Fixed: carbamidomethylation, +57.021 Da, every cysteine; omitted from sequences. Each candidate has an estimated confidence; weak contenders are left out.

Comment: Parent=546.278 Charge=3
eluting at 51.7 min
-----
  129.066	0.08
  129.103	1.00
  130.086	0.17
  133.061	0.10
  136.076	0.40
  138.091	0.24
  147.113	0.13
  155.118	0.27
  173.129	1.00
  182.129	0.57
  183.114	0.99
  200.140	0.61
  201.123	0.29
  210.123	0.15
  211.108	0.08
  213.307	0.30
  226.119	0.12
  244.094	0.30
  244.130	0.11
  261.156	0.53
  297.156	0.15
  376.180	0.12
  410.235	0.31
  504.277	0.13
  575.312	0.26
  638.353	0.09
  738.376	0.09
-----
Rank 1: QVSLLDQDYAKDNK (0.90)
PTMs: none | Elemental formula: C70H113N19O26 | Calculated mass: 1635.8104 Da | Share of listed intensity explained: 50% | Residues the ladder does not order: Q1-D8
Peak assignments:
- y1-H2O, 129.10
- y1-NH3, 130.09
- immonium Y, 136.08
- y1, 147.11
- a2, 200.14
- b2-H2O, 210.12
- b2-NH3, 211.11
- y2-NH3, 244.13
- y2, 261.16
- b3-H2O, 297.16
- y3, 376.18
- b4-H2O, 410.24
- y4, 504.28
- y5, 575.31
- b6-H2O, 638.35
- y6, 738.38

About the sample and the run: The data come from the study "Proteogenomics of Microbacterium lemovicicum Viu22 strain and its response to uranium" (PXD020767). Species sampled: Microbacterium sp. LEw-1055. Sample details: strain: Viu22. The sample was digested using trypsin. Spectra from Q Exactive HF.